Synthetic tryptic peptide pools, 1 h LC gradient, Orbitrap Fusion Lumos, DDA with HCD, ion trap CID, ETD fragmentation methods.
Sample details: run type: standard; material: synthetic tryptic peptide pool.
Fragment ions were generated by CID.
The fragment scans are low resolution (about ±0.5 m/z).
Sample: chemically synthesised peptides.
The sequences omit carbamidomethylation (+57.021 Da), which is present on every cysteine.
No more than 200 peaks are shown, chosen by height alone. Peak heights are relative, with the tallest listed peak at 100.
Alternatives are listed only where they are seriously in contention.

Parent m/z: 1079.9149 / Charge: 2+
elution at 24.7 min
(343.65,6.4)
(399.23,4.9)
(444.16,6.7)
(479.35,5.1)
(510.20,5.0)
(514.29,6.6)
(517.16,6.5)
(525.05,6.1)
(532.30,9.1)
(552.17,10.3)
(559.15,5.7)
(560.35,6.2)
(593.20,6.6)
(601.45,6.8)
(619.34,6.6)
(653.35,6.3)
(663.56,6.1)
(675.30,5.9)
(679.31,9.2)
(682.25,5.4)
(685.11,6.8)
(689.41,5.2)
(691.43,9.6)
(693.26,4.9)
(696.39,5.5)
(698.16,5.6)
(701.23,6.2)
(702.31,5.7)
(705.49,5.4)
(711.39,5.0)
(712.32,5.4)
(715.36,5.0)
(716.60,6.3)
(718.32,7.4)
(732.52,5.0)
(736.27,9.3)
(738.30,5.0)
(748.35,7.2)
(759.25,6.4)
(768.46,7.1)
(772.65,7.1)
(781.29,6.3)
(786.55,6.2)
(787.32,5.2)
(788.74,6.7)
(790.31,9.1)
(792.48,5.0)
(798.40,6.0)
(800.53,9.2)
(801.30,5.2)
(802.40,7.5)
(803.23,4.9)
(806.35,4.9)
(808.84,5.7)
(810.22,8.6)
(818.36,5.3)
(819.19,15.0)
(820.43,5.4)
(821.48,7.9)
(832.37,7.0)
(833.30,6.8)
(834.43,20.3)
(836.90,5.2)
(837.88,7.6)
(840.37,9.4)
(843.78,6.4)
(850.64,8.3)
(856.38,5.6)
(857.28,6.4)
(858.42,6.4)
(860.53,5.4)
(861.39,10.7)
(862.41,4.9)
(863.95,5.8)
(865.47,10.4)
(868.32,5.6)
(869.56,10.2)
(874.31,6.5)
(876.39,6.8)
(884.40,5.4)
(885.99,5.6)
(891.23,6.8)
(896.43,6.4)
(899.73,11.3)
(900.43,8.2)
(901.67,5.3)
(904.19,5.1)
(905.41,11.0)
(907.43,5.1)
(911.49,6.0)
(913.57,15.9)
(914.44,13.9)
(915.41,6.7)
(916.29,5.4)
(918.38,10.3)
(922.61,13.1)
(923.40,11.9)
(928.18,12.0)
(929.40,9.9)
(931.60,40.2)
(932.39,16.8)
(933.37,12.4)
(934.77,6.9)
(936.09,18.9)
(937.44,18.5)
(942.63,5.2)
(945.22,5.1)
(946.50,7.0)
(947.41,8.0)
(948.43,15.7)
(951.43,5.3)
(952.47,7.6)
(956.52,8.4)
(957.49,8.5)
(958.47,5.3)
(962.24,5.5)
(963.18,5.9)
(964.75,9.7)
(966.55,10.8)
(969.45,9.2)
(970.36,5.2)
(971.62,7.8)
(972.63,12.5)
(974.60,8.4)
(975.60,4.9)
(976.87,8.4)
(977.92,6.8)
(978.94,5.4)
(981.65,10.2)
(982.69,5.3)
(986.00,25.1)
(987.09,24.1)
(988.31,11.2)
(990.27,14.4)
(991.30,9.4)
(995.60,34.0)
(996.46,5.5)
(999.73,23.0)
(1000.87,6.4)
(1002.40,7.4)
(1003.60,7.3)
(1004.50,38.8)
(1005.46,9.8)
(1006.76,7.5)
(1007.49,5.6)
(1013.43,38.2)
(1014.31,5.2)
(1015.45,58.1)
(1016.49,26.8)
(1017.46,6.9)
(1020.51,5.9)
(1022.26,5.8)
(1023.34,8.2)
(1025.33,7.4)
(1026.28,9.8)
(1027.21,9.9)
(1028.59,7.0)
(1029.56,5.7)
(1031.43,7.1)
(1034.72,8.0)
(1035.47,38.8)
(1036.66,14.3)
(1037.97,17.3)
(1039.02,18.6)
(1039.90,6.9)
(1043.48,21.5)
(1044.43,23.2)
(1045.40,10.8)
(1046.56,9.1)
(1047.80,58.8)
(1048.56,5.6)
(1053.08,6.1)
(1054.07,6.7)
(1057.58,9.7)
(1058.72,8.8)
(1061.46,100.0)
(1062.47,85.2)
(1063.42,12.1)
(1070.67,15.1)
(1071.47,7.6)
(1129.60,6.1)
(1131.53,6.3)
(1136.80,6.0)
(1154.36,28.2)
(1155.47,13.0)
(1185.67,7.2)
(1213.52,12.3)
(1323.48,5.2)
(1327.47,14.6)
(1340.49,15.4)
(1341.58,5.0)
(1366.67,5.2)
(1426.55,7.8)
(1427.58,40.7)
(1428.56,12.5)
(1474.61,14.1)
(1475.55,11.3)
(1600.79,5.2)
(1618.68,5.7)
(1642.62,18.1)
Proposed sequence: TSVNDSQSWAHNM(ox)GSEDYD, probability 99%
Mods: oxidation on M13 | Calculated monoisotopic mass: 2157.8182 Da | Precursor error: -1.3 ppm | Intensity explained: 14% | Bonds covered: 10 of 18 | Observed mass: 2157.815 Da | Peptide ends: one end was not made by the enzyme
Assignments:
517.16	b5+
685.11	y6+
715.36	b7-NH3+
802.40	b8-NH3+
803.23	b8-NH3+ isotope
819.19	b8+
832.37	y7+
986.00	y17++
1013.43	b18++
1154.36	y10+
1155.47	y10+ isotope
1213.52	b11+
1323.48	y11-NH3+
1327.47	b12+
1340.49	y11+
1341.58	y11+ isotope
1427.58	y12+
1428.56	y12+ isotope
1474.61	b13+
1475.55	b13+ isotope
1618.68	b15+
1642.62	y14+